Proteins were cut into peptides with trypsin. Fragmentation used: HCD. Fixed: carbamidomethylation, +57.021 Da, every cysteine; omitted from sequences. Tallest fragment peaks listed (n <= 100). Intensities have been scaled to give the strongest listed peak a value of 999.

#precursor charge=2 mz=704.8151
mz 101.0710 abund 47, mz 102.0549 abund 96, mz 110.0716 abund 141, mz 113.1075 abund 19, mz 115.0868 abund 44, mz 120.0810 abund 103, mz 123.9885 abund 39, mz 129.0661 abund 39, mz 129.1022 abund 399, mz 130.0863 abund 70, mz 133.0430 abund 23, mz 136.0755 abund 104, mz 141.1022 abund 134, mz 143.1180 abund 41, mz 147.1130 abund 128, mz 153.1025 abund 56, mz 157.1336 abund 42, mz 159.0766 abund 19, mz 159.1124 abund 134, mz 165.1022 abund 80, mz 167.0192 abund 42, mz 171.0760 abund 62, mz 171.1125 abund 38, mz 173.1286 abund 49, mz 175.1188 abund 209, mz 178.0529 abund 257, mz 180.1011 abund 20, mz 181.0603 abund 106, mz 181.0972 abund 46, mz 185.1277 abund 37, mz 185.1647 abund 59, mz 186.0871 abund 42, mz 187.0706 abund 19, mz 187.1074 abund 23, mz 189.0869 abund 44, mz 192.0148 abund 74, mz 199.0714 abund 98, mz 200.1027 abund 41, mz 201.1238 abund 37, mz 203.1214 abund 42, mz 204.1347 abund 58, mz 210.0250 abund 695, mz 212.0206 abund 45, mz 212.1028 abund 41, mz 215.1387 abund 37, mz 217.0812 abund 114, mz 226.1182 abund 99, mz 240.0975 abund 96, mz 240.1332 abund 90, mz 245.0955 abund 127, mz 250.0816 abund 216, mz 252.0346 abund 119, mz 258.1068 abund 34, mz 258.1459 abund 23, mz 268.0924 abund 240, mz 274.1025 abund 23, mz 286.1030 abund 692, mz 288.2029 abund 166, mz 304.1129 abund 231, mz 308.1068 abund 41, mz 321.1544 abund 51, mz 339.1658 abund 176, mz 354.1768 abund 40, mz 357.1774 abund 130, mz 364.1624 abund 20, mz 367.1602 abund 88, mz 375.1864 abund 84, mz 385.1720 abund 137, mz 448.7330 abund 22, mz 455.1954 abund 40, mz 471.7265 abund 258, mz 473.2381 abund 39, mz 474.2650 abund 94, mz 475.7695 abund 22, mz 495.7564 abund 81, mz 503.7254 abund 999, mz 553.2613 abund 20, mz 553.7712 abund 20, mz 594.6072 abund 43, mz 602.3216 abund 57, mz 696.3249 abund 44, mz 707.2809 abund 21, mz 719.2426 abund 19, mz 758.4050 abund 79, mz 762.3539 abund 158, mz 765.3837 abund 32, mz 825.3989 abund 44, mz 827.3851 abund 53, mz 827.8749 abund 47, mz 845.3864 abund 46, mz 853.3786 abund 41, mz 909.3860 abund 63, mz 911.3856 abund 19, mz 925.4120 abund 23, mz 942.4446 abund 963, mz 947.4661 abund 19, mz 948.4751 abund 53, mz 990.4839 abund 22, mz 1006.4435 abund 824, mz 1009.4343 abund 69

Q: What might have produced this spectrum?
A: ESSVPM[+15.9949]CQGELR
Match confidence: 99%

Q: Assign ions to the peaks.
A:
mz,ion
175.12,y1
288.20,y2
474.27,y4
602.32,y5
762.35,y6
909.39,y7
455.20,y7²⁺
1006.44,y8
503.73,y8²⁺
553.26,y9²⁺
217.08,b2
304.11,b3
845.39,y7-CH4SO
942.44,y8-CH4SO
471.73,y8-CH4SO²⁺
199.07,b2-H2O
286.10,b3-H2O
385.17,b4-H2O
102.05,a1
189.09,a2
719.24,int PM[+15.9949]CQGE
101.07,immonium Q
133.04,immonium C(cam)